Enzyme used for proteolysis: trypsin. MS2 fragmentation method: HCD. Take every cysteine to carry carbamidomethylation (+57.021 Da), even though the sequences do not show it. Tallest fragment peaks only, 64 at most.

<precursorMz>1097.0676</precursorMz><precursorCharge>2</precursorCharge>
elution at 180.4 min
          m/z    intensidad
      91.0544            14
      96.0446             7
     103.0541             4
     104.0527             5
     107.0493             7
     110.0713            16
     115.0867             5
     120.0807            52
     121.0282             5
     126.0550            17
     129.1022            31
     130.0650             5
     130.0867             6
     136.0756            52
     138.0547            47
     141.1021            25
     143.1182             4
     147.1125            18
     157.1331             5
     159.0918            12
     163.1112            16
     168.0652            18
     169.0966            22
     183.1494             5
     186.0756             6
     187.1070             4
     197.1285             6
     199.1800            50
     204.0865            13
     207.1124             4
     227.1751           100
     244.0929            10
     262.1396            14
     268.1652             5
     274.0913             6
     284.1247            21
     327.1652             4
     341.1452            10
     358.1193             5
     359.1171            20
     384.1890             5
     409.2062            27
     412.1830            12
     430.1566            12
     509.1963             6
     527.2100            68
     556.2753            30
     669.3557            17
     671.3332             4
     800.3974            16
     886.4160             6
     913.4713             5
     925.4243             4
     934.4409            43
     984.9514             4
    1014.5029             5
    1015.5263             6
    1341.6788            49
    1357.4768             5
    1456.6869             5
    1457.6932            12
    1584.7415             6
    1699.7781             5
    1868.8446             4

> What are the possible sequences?
LLVPAN[Deamidated]GADPTETLMLFFDK - strong, 90%

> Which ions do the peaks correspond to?
104.0527 is immonium M, 120.0807 is immonium F, 129.1022 is y1-H2O, 130.0867 is y1-NH3, 141.1021 is internal PA-CO, 147.1125 is y1, 169.0966 is internal PA, 197.1285 is internal VP, 199.1800 is a2, 227.1751 is b2, 244.0929 is internal AN[Deamidated]G, 262.1396 is y2, 268.1652 is internal VPA, 284.1247 is internal PAN[Deamidated], 341.1452 is internal PAN[Deamidated]G, 359.1171 is internal N[Deamidated]GAD, 409.2062 is y3, 412.1830 is internal PAN[Deamidated]GA, 527.2100 is internal PAN[Deamidated]GAD, 556.2753 is y4, 669.3557 is y5, 671.3332 is y11 2+, 800.3974 is y6, 913.4713 is y7, 925.4243 is y17-H2O 2+, 934.4409 is y17 2+, 1341.6788 is y11, 1456.6869 is y12, 1584.7415 is y14, 1699.7781 is y15

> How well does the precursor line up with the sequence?
The theoretical value, m/z 1097.0610, yields a relative error of +6.0 ppm.

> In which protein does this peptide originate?
Tumor necrosis factor receptor superfamily member 10A (TNFRSF10A, O00220), residues 351 to 370.